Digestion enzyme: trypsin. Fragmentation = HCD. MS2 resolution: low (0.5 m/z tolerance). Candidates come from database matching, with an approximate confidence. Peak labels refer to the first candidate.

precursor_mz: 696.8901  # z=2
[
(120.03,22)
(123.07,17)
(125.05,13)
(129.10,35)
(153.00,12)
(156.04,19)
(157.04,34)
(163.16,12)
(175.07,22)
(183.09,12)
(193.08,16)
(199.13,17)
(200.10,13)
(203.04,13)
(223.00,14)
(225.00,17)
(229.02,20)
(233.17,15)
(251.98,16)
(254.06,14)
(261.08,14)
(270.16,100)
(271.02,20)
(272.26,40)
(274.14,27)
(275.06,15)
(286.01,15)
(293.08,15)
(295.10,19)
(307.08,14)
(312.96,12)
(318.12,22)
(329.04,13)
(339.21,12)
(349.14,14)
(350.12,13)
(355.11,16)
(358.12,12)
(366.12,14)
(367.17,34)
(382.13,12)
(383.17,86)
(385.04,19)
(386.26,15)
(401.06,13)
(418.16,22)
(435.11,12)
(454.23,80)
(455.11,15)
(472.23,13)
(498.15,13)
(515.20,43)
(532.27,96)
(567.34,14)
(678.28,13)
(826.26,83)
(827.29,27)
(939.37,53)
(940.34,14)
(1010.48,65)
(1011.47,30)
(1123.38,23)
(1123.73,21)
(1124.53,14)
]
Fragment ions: y1 +R at 175.07; y3 +PY at 435.11; y4 +P at 532.27; y6 +MY at 826.26; y7 +L at 939.37; y8 +A at 1010.48; b1 +(+43.01)-L at 157.04; b2 +I at 270.16; b3 +I at 383.17; b4 +A at 454.23; b5 +L at 567.34; y3-NH3 at 418.16; y4-NH3 at 515.20; y5-NH3 at 678.28; a1 at 129.10; b4 isotope at 455.11; y6 isotope at 827.29; y7 isotope at 940.34; y8 isotope at 1011.47
Candidate peptides:
- (+43.01)-LIIALMYPPYR: fairly confident, 90%
Molecular formula: C67H105N15O15S
Theoretical neutral mass: 1391.7635 Da
Precursor error: +1.5 ppm
Intensity explained: 53%
Precursor neutral mass: 1391.766 Da